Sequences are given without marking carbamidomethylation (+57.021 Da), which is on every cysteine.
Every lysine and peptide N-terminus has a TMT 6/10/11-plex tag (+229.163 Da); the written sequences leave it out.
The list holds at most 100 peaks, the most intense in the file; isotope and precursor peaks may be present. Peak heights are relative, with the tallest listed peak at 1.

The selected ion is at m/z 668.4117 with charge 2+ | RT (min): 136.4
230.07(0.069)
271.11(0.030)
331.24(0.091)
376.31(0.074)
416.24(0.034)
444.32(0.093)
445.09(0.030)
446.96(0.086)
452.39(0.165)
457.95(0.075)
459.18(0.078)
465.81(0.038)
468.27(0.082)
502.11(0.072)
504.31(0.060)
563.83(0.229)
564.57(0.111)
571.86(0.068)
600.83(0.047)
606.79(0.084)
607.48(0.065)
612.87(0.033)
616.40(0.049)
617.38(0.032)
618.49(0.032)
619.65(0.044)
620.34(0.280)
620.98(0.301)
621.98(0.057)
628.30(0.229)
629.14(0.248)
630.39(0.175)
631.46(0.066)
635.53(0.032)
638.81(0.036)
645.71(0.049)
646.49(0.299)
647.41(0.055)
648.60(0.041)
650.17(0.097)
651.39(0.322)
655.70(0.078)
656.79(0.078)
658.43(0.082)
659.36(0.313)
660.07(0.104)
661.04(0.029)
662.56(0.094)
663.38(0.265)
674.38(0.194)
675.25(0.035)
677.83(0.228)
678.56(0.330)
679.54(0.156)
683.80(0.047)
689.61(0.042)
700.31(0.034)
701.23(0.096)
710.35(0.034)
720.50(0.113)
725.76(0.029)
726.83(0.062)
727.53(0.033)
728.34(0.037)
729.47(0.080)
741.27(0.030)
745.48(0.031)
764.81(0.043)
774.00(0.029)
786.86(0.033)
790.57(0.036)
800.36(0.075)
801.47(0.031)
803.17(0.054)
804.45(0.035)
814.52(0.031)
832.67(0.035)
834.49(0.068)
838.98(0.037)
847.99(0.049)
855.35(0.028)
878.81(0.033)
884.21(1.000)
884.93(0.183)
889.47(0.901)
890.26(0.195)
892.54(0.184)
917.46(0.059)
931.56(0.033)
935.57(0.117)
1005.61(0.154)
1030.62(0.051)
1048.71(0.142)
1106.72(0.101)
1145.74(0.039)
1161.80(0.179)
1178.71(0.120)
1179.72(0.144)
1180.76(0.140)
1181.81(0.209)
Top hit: TIYLNTLLR (very likely)
Elemental formula: C59[13C]4H107N14[15N]O16
Monoisotopic mass: 1334.8125 Da
Matched intensity: 16%
Protein: Cathepsin F (CTSF, Q9UBX1)
Residues: 246-254
Species: Homo sapiens
Identified fragments: 331.24: b_1; 444.32: b_2; 446.96: y_7²⁺; 607.48: b_3; 616.40: y_5; 659.36: p-H2O²⁺; 720.50: b_4; 729.47: y_6; 834.49: b_5; 892.54: y_7; 935.57: b_6; 1005.61: y_8; 1030.62: b_7-H2O; 1048.71: b_7; 1161.80: b_8

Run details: The sample is from Homo sapiens. Enzymatic digestion was performed using trypsin. Instrument: Orbitrap Fusion, CID. Low-resolution MS/MS; allow 0.5 m/z on fragment masses.